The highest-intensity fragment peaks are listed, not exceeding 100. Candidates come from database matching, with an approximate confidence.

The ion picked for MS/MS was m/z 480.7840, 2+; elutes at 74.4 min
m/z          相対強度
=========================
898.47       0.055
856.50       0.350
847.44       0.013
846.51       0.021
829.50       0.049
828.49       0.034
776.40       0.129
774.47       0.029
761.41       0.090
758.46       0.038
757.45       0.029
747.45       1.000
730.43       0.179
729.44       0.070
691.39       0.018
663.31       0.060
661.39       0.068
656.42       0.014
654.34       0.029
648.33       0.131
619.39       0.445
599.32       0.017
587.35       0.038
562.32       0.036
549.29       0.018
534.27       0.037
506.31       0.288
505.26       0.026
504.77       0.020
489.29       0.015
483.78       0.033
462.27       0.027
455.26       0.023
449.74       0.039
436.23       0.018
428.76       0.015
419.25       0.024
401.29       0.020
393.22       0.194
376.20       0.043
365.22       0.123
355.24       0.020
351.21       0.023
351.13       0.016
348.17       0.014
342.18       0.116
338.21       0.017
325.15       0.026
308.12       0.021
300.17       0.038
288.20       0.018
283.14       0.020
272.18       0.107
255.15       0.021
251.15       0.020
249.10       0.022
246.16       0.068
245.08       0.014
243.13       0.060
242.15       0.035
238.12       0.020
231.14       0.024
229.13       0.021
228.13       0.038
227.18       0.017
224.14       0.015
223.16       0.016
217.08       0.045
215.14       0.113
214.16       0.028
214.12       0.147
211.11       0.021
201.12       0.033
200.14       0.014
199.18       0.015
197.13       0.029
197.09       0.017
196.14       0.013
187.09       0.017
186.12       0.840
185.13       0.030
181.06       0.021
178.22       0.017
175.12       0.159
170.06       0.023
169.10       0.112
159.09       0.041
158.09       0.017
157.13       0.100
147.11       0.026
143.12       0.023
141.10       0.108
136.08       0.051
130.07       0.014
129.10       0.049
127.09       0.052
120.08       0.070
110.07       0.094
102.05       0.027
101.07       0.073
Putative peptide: NVQLLFAR (0.99)
Modified residues: none; Monoisotopic mass: 959.5553 Da; Error: -1.9 ppm; Intensity explained: 55%; Bond coverage: 6 of 7; From protein: Intermembrane lipid transfer protein VPS13C (VPS13C, Q709C8); Protein positions: 755-762; Species: Homo sapiens; Neutral mass: 959.553 Da; Order not fixed by the main ion series: N1-V2
Assignments: imm(Q) at 101.07, imm(F) at 120.08, y1-17 at 158.09, y1 at 175.12, a2 at 186.12, b2-17 at 197.09, int(LL-28) at 199.18, b2 at 214.12, int(QL-28) at 214.16, int(LL) at 227.18, int(VQ) at 228.13, y2-17 at 229.13, int(QL) at 242.15, y2 at 246.16, b3-17 at 325.15, b3 at 342.18, int(QLL) at 355.24, y3-17 at 376.20, y3 at 393.22, b4 at 455.26, y4-17 at 489.29, y4 at 506.31, y5 at 619.39, y6-17 at 730.43, y6 at 747.45, y7-17 at 829.50

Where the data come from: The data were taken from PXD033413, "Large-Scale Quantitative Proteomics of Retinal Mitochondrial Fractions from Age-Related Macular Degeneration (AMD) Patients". Biological source: Homo sapiens. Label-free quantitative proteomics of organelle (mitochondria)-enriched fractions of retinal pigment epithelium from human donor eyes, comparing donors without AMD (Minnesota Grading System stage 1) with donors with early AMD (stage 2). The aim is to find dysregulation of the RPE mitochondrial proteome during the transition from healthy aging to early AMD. Sample details: material: retinal pigment epithelium, organelle-enriched fraction; clinical group: early AMD (Minnesota Grading System stage 2). Enzymatic digestion was performed using trypsin. Measurements were performed with Orbitrap Fusion Lumos as the instrument.